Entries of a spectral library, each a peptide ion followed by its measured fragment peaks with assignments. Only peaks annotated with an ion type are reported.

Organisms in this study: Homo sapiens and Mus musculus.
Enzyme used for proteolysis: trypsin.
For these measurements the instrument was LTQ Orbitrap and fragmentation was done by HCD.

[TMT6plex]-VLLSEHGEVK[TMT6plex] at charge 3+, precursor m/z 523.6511
- 110.071;100% (imm H)
- 195.087;10% (internal-HG)
- 230.170;45% (tag ion)
- 267.108;5% (internal-EH)
- 301.243;11% (a1)
- 324.130;5% (internal-EHG)
- 329.238;24% (b1)
- 376.275;47% (y1)
- 399.737;18% (y5²⁺)
- 442.322;39% (b2)
- 454.773;15% (b6²⁺)
- 475.344;33% (y2)
- 483.284;12% (b7²⁺)
- 547.805;9% (b8²⁺)
- 555.406;37% (b3)
- 586.376;4% (y3-H2O)
- 604.386;18% (y3)
- 624.428;17% (b4-H2O)
- 642.438;37% (b4)
- 643.397;4% (y4-H2O)
- 661.407;89% (y4)
- 743.486;22% (a5)
- 753.471;18% (b5-H2O)
- 771.481;59% (b5)
- 798.466;8% (y5)
Probability correct: 99%

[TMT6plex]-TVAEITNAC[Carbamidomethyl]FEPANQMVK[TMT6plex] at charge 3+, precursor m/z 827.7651
- 120.081;25% (imm F)
- 133.043;8% (imm C(cam))
- 141.102;9% (internal-PA-CO)
- 169.097;11% (internal-PA)
- 216.097;8% (internal-TN)
- 230.170;39% (tag ion)
- 243.108;8% (internal-NQ)
- 283.140;10% (internal-PAN)
- 287.135;6% (internal-TNA)
- 331.218;13% (b1)
- 376.276;51% (y1)
- 411.198;9% (internal-PANQ)
- 430.286;16% (b2)
- 475.344;36% (y2)
- 501.324;24% (b3)
- 602.371;12% (a4)
- 606.384;26% (y3)
- 630.366;100% (b4)
- 715.455;6% (a5)
- 717.418;5% (y4-NH3)
- 734.443;9% (y4)
- 743.450;42% (b5)
- 844.497;21% (b6)
- 848.485;11% (y5)
- 919.522;6% (y6)
- 940.529;5% (b7-H2O)
- 958.540;16% (b7)
- 1016.575;26% (y7)
- 1029.578;16% (b8)
- 1189.609;5% (b9)
Probability correct: 99%